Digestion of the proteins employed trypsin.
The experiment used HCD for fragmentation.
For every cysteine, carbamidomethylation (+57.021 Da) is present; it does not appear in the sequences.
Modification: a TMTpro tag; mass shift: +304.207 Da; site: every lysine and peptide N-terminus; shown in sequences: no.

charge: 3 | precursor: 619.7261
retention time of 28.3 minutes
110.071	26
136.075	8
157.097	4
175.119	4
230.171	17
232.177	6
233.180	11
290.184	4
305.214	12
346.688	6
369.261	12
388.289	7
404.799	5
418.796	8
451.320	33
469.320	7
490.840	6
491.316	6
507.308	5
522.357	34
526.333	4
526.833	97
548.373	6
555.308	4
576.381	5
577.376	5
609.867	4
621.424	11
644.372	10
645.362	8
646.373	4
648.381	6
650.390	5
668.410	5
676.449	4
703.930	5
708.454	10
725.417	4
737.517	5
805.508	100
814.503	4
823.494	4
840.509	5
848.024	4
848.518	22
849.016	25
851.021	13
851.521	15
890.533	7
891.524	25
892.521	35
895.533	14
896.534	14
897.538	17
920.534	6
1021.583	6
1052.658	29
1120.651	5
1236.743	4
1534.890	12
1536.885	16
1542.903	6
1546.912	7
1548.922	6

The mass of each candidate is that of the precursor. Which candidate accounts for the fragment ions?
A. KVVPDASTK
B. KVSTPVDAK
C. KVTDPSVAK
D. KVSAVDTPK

C
Matched b and y ions stand at 7 for A, 9 for B, 17 for C and 8 for D.

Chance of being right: 99%
Peaks accounted for:
| m/z | ion |
|---|---|
| 805.508 | y5 |
| 526.833 | b4++ |
| 522.357 | y2 |
| 451.320 | y1 |
| 1052.658 | b4 |
| 305.214 | whole tag |
| 369.261 | b1++ |
| 621.424 | y3 |
| 708.454 | y4 |
| 418.796 | b2++ |
| 469.320 | b3++ |
| 1021.583 | y7 |
| 920.534 | y6 |
| 668.410 | b7++ |
| 1120.651 | y8 |
| 737.517 | b1 |
| 703.930 | b8++ |
| 1236.743 | b6 |
| 609.867 | b6-H2O++ |